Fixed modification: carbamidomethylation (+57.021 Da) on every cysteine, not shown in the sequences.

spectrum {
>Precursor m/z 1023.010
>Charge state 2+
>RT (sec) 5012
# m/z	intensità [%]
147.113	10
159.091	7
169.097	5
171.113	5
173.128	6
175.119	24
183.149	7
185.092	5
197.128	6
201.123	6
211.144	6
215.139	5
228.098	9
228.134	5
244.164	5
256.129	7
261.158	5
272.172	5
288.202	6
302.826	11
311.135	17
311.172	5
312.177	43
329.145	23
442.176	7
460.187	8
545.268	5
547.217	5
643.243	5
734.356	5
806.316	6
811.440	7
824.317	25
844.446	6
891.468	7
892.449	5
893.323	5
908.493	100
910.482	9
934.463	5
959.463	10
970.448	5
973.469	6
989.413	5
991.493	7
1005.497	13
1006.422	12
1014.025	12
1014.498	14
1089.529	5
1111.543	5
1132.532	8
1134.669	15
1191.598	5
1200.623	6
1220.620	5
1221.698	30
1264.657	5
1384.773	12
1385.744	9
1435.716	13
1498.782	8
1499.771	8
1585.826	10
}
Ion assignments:
175.119,y1
312.177,y2
811.440,y7
908.493,y8
1134.669,y10
1221.698,y11
1384.773,y12
1498.782,y13
1585.826,y14
228.098,b2
329.145,b3
460.187,b4
547.217,b5
824.317,b7
891.468,y8-NH3
311.135,b3-H2O
442.176,b4-H2O
643.243,b6-H2O
806.316,b7-H2O
1006.422,b9-H2O
1014.498,prec-NH3 2+
169.097,int PA
173.128,int SL-CO
183.149,int LP-CO
201.123,int SL
211.144,int LP
256.129,int PAS
Leading candidate: [Acetyl]-ANTMSNYSLLPASLLDHR
Probability: 0.85
Modified residues: acetylation on the N-terminus
Elemental formula: C88H141N25O29S
Explained intensity: 63%
Cleavages seen: 11 of 17
Protein's organism: Mus musculus
Observed mass: 2044.005 Da
Order not shown by the fragments: A1-N2, A12-D16

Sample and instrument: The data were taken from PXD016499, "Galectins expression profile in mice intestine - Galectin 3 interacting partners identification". The sample derives from Mus musculus. Conditions of this sample: strain: C57BL/6; material: jejunum enterocytes. Enzyme used for proteolysis: trypsin. Fragmentation method: HCD.